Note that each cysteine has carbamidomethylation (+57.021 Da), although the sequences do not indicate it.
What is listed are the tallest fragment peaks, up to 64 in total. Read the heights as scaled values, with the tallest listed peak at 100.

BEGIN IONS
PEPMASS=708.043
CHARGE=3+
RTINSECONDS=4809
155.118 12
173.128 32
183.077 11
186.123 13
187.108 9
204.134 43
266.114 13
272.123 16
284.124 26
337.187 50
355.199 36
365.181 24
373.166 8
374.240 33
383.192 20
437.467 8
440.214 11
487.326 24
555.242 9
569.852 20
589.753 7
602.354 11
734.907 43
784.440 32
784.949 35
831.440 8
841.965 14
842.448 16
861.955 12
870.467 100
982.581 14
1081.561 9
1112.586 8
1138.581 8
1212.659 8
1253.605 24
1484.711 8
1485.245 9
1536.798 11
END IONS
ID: [-17.0265]-QATVGDVNTDRPGLLDLK[+42.0106]GK (prob. 99%)
Modifications: cyclisation to pyroglutamate on the N-terminus and acetylation on K18
Elemental formula: C91H152N26O32
Calculated monoisotopic mass: 2121.1066 Da
Explained intensity: 67%
Bonds covered: 12 of 19
Source protein: Acyl-CoA-binding protein (Dbi, P31786)
Location: 34-53
Peak identities:
204.134 → y2
374.240 → y3
487.326 → y4
602.354 → y5
982.581 → y9
569.852 → y10++
734.907 → y13++
784.440 → y14++
841.965 → y15++
870.467 → y16++
183.077 → b2
284.124 → b3
383.192 → b4
440.214 → b5
555.242 → b6
186.123 → y2-H2O
187.108 → y2-NH3
861.955 → y16-NH3++
266.114 → b3-H2O
365.181 → b4-H2O
355.199 → a4
272.123 → internal VGD

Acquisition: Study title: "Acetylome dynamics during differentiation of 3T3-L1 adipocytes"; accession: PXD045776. Source species: Mus musculus. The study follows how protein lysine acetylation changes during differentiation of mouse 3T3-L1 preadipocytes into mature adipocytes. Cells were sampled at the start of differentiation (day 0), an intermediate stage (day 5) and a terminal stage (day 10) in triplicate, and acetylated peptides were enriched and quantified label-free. Proteins were digested with trypsin. Instrument: Q Exactive HF.